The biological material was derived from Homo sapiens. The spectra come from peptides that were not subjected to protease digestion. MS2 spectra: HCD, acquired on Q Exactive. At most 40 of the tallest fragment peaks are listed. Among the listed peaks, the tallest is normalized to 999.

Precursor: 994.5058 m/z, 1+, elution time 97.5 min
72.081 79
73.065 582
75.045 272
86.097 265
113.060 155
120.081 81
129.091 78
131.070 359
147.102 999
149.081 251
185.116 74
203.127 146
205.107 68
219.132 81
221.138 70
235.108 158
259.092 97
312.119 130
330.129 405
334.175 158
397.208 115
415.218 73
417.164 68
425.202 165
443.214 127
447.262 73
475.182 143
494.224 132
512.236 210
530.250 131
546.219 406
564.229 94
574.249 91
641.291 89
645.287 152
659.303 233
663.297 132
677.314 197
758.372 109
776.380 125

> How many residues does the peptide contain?
Residue count: 9.

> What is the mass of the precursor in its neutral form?
Taking the proton mass 1.00728 off the m/z and then multiplying by 1 gives 993.499 Da.

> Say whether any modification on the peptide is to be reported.
No.

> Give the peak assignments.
{"219.132": "y2 +SL", "259.092": "b2 +EE", "330.129": "b3 +A", "443.214": "b4 +L", "530.250": "b5 +S", "677.314": "b6 +F", "776.380": "b7 +V", "447.262": "y4-H2O", "425.202": "b4-H2O", "512.236": "b5-H2O", "659.303": "b6-H2O", "758.372": "b7-H2O", "415.218": "a4", "334.175": "SFV internal", "72.081": "imm V", "86.097": "imm L/I", "120.081": "imm F"}

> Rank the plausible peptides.
EEALSFVSL (99%)

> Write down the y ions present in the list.
y2.

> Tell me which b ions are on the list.
b2, b3, b4, b5, b6 and b7.

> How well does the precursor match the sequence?
That is an error of -3.4 ppm, since the calculated m/z is 994.5092.

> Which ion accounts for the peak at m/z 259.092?
m/z 259.092 is b2: the first 2 residues (EE), charge 1+.